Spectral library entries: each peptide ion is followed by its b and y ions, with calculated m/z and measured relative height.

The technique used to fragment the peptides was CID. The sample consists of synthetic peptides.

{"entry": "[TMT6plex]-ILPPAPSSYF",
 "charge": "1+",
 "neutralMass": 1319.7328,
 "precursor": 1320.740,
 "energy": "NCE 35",
 "mass": [456.338, 553.391, 600.266, 671.304, 721.481, 768.356, 865.409, 905.566, 978.493, 992.598, 1155.661],
 "y": [9, 2, 9, 2, 12, 4, 100, 2, 16, 3, 9],
 "annotation": ["b2+", "b3+", "y5+", "y6+", "b5+", "y7+", "y8+", "b7+", "y9+", "b8+", "b9+"]}

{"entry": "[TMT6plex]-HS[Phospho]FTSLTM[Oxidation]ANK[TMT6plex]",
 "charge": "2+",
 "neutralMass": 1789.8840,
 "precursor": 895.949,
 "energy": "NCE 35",
 "mass": [367.229, 376.276, 435.191, 461.765, 490.319, 491.733, 505.281, 534.227, 542.257, 561.356, 615.775, 629.339, 651.294, 681.296, 708.391, 782.344, 809.439, 869.376, 922.523, 982.460, 1009.555, 1083.507, 1110.603, 1230.543, 1257.671, 1301.580, 1415.623, 1424.669],
 "y": [42, 100, 5, 5, 30, 9, 4, 15, 2, 31, 10, 3, 15, 11, 78, 22, 83, 58, 31, 24, 54, 11, 73, 7, 100, 18, 39, 25],
 "annotation": ["b1+", "y1+", "b5++", "y6++", "y2+", "b6++", "y7++", "b2+", "b7++", "y3+", "b8++", "y9++", "b9++", "b3+", "y4+", "b4+", "y5+", "b5+", "y6+", "b6+", "y7+", "b7+", "y8+", "b8+", "y9+", "b9+", "b10+", "y10+"]}

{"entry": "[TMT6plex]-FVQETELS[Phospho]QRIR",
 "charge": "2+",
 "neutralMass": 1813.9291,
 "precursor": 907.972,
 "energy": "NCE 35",
 "mass": [288.203, 377.239, 426.726, 444.304, 476.307, 491.247, 541.771, 572.363, 604.366, 606.293, 670.322, 719.856, 733.408, 739.361, 764.374, 820.916, 834.456, 852.445, 963.498, 981.488, 1076.583, 1082.535, 1211.578, 1243.581, 1339.637, 1438.705, 1527.741, 1640.825],
 "y": [6, 28, 3, 10, 34, 5, 5, 37, 30, 13, 17, 53, 100, 46, 10, 33, 48, 53, 80, 9, 53, 40, 16, 4, 16, 24, 5, 23],
 "annotation": ["y2+", "b1+", "y6++", "y3+", "b2+", "y7++", "y8++", "y4+", "b3+", "y9++", "y10++", "y11++", "b4+", "y5+", "b10++", "b11++", "b5+", "y6+", "b6+", "y7+", "b7+", "y8+", "y9+", "b8+", "y10+", "y11+", "b10+", "b11+"]}

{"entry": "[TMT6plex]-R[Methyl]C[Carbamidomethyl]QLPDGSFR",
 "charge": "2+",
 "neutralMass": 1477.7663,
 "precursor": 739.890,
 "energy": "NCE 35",
 "mass": [322.187, 400.287, 466.241, 507.274, 579.300, 581.268, 652.835, 678.321, 688.376, 791.405, 801.460, 898.513, 919.463, 1013.540, 1079.494, 1304.662],
 "y": [1, 2, 99, 8, 2, 1, 4, 5, 3, 2, 5, 1, 1, 100, 4, 4],
 "annotation": ["y2+", "b1+", "y4+", "b6++", "b8++", "y5+", "b9++", "y6+", "b3+", "y7+", "b4+", "b5+", "y8+", "b6+", "y9+", "b9+"]}

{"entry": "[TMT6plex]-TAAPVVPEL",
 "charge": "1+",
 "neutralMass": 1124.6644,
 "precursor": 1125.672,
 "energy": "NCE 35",
 "mass": [331.218, 358.197, 402.255, 473.292, 570.345, 653.387, 669.413, 724.424, 768.482, 994.577],
 "y": [1, 3, 7, 22, 3, 4, 30, 2, 100, 17],
 "annotation": ["b1+", "y3+", "b2+", "b3+", "b4+", "y6+", "b5+", "y7+", "b6+", "b8+"]}

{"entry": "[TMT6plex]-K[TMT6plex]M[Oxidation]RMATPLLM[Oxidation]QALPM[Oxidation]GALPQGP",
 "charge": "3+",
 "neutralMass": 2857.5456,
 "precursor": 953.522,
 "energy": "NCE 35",
 "mass": [398.203, 511.287, 597.349, 758.959, 832.477, 883.434, 896.506, 932.025, 988.567, 996.518, 1110.611, 1174.640, 1231.182, 1343.738],
 "y": [11, 2, 1, 2, 2, 11, 6, 6, 36, 1, 3, 13, 100, 3],
 "annotation": ["y4+", "y5+", "b6++", "b9++", "b10++", "y9+", "b11++", "b12++", "b13++", "y10+", "b15++", "b17++", "b18++", "b20++"]}

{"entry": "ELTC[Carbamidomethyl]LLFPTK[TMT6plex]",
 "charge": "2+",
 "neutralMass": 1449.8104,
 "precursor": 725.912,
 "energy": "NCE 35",
 "mass": [376.276, 474.310, 477.323, 504.212, 554.325, 574.376, 604.849, 617.296, 661.391, 721.445, 730.380, 834.529, 877.449, 947.613, 974.502, 1075.549, 1107.643],
 "y": [13, 1, 6, 1, 2, 100, 2, 9, 6, 2, 2, 14, 36, 3, 3, 3, 3],
 "annotation": ["y1+", "y6++", "y2+", "b4+", "y7++", "y3+", "y8++", "b5+", "y9++", "y4+", "b6+", "y5+", "b7+", "y6+", "b8+", "b9+", "y7+"]}

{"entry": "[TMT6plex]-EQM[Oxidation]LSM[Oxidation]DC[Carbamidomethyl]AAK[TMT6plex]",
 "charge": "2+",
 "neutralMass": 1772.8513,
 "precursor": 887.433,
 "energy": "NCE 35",
 "mass": [359.213, 376.276, 447.313, 487.271, 518.350, 570.783, 634.307, 644.301, 678.381, 708.330, 747.391, 793.408, 834.423, 940.443, 981.458, 1027.475, 1096.485, 1140.559, 1256.516, 1287.594, 1327.553, 1398.590, 1415.653],
 "y": [9, 20, 11, 9, 3, 7, 8, 1, 100, 3, 16, 14, 54, 8, 1, 18, 49, 9, 3, 5, 5, 14, 7],
 "annotation": ["b1+", "y1+", "y2+", "b2+", "y3+", "y8++", "b3+", "y9++", "y4+", "y10++", "b4+", "y5+", "b5+", "y6+", "b6+", "y7+", "b7+", "y8+", "b8+", "y9+", "b9+", "b10+", "y10+"]}

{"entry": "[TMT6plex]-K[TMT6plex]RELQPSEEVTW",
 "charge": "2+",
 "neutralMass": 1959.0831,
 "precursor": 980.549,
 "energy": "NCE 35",
 "mass": [306.145, 587.428, 605.887, 649.403, 713.925, 743.529, 750.330, 778.446, 827.980, 847.383, 872.572, 878.504, 985.656, 1113.714, 1297.799, 1373.670, 1426.842, 1555.884, 1654.953],
 "y": [2, 5, 4, 6, 52, 6, 1, 100, 46, 11, 11, 42, 4, 37, 1, 4, 3, 5, 3],
 "annotation": ["y2+", "b1+", "b6++", "b7++", "b8++", "b2+", "y6+", "b9++", "b10++", "y7+", "b3+", "b11++", "b4+", "b5+", "b7+", "y11+", "b8+", "b9+", "b10+"]}